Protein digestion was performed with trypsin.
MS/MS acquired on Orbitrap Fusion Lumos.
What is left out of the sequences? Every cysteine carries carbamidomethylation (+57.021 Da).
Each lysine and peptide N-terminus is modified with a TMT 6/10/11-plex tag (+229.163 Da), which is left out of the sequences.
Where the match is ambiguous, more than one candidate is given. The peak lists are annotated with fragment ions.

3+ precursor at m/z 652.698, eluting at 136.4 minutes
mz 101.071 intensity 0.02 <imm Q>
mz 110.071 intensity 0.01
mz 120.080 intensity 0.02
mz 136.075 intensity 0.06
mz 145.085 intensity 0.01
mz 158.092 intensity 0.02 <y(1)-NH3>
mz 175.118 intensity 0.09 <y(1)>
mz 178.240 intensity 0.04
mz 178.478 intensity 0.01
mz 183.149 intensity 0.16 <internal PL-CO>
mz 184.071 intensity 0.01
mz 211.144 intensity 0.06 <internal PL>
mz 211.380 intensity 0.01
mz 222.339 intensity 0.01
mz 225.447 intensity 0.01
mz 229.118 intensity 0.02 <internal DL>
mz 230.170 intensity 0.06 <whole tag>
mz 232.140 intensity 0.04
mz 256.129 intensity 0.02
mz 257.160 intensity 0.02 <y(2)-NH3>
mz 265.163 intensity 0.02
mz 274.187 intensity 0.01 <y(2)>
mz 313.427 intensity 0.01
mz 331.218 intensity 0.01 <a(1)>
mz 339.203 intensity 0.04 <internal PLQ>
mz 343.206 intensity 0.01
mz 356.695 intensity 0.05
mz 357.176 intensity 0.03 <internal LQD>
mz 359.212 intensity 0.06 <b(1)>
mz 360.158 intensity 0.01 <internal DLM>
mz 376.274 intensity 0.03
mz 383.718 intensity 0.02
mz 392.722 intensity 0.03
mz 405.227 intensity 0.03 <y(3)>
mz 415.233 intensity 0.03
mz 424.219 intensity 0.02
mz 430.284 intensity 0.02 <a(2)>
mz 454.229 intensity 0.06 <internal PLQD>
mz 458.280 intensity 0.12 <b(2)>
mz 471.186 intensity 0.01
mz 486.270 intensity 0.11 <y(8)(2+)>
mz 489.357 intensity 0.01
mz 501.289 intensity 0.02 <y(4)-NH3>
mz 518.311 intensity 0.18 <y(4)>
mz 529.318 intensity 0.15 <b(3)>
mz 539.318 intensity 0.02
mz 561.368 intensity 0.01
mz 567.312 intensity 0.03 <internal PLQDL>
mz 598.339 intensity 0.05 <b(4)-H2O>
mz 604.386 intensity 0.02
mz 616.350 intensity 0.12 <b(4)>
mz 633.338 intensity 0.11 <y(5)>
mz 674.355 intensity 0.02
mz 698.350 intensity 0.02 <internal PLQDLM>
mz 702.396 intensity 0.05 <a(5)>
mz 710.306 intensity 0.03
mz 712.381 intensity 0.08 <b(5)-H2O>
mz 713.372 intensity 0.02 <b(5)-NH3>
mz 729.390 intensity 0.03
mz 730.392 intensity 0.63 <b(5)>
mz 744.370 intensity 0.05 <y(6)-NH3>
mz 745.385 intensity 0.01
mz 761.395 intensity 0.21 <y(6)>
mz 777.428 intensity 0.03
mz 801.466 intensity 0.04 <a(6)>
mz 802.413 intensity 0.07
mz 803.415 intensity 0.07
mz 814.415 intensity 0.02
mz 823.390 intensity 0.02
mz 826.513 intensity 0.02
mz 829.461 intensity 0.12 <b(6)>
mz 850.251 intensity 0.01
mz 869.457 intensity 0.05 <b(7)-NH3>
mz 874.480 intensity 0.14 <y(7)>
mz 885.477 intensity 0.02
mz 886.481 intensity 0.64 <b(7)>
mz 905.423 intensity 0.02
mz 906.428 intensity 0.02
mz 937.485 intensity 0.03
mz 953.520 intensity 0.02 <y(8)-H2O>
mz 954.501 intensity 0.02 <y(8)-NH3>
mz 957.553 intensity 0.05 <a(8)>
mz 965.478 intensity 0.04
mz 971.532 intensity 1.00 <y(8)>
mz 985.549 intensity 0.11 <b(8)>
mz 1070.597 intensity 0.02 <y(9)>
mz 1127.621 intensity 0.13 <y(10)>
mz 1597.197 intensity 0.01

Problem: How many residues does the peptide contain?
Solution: Residues: 16.

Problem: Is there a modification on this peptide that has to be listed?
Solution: No modifications to list.

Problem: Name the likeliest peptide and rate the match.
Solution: EVASNVGVPLQDLMVR
Estimated confidence: 0.99

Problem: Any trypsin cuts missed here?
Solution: Zero missed sites.

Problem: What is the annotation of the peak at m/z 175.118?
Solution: The m/z 175.118 peak is y(1), meaning the last residue (R), charge 1+.

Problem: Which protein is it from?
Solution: Aspartyl aminopeptidase (DNPEP, A0ABI7XXC0), residues 411 to 426.

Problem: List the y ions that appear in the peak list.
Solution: y1, y2, y3, y4, y5, y6, y7, y8, y9 and y10.